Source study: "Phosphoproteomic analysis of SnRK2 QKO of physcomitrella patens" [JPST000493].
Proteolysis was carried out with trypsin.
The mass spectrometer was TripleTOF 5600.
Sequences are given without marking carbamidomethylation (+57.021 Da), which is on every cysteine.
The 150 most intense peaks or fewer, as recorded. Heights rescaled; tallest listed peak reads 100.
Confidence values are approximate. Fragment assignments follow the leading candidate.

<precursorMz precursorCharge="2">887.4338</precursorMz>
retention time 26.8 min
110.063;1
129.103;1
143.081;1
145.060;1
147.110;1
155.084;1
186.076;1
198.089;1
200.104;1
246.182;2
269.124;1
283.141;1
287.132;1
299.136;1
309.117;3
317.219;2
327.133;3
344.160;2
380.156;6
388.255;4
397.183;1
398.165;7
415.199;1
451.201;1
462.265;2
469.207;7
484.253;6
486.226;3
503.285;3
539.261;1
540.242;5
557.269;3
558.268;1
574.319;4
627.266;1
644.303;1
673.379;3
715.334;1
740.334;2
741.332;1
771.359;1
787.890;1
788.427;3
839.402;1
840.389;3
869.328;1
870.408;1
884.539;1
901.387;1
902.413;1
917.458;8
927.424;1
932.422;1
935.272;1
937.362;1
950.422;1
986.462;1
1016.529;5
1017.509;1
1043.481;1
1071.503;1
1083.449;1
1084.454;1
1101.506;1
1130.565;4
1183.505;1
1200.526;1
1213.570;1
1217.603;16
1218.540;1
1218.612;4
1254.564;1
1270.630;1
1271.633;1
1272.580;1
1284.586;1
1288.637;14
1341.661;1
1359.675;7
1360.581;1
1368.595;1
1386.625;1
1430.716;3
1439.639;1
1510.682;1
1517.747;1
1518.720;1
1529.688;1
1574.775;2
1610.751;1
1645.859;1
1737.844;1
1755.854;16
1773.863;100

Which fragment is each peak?
246.18 (y2 +VK); 317.22 (y3 +A); 388.26 (y4 +A); 503.29 (y5 +D); 574.32 (y6 +A); 788.43 (y8 +DV); 917.46 (y9 +E); 1016.53 (y10 +V); 1130.57 (y11 +N); 1217.60 (y12 +S); 1288.64 (y13 +A); 1359.68 (y14 +A); 1430.72 (y15 +A); 1517.75 (y16 +S); 1574.78 (y17 +G); 787.89 (y17^2+); 200.10 (b2 +QA); 344.16 (b4 +GS); 415.20 (b5 +A); 486.23 (b6 +A); 557.27 (b7 +A); 644.30 (b8 +S); 986.46 (b11 +NVE); 1386.63 (b15); 129.10 (y1-H2O); 1270.63 (y13-H2O); 1341.66 (y14-H2O); 327.13 (b4-NH3); 397.18 (b5-H2O); 398.17 (b5-NH3); 469.21 (b6-NH3); 539.26 (b7-H2O); 540.24 (b7-NH3); 627.27 (b8-NH3); 740.33 (b9-H2O); 839.40 (b10-H2O); 840.39 (b10-NH3); 1254.56 (b14-NH3); 1368.60 (b15-H2O); 1439.64 (b16-H2O); 1510.68 (b17-H2O); 1610.75 (b18-NH3); 1773.86 (prec); 143.08 (internal AA); 145.06 (internal GS); 558.27 (b7 13C); 741.33 (b9-H2O 13C); 1218.61 (y12 13C); 1271.63 (y13-H2O 13C)

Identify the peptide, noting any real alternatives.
{"QAGSAAASNVEDVADAAVK": "99%"}

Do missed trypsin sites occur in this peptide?
Count: 0.